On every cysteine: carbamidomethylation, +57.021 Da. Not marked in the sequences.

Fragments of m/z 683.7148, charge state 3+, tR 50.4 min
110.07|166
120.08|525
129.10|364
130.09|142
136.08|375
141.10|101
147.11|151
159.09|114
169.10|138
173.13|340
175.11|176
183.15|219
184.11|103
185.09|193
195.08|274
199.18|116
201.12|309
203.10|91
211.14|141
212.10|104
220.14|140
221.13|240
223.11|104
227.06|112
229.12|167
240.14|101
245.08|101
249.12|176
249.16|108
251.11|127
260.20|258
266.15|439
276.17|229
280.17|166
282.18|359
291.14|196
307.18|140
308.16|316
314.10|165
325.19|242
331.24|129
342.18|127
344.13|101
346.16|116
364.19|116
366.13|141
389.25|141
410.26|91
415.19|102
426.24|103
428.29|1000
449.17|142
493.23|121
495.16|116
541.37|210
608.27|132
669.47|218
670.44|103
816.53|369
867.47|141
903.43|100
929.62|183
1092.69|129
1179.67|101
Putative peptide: NPLTTVEDSYLFKLPALK
Confidence: 0.99
Other contenders: none found
Modified residues: none | Formula: C96H153N21O28 | Error: +1.5 ppm | Order taken from the database: N1-P2, T5-S9
Annotation: y1+ (147.11), y2+ (260.20), y3+ (331.24), y4+ (428.29), y5+ (541.37), y6+ (669.47), y7+ (816.53), y8+ (929.62), y9+ (1092.69), b2+ (212.10), b3+ (325.19), b4+ (426.24), y1-H2O+ (129.10), y1-NH3+ (130.09), b2-NH3+ (195.08), b3-H2O+ (307.18), b3-NH3+ (308.16), a2+ (184.11), int. PA (169.10), int. TV-CO (173.13), int. PL-CO (183.15), int. TT-H2O (185.09), int. TV (201.12), int. TT (203.10), int. PL (211.14), int. VE (229.12), int. ED (245.08), int. LPA (282.18), int. DSY (366.13), int. LFK (389.25), imm. F (120.08), imm. Y (136.08)

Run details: Sample from Oryctolagus cuniculus cuniculus. The study asks whether 18 generations of selection for daily growth in a paternal rabbit line changed seminal traits, seminal plasma and sperm proteome, and fertility, comparing two groups re-derived from vitrified embryos. This dataset is the spectral library for spermatozoon membrane proteins, built from a pool of all membrane samples. Proteins were subjected to digestion with trypsin. Tandem mass spectra were obtained on TripleTOF 5600.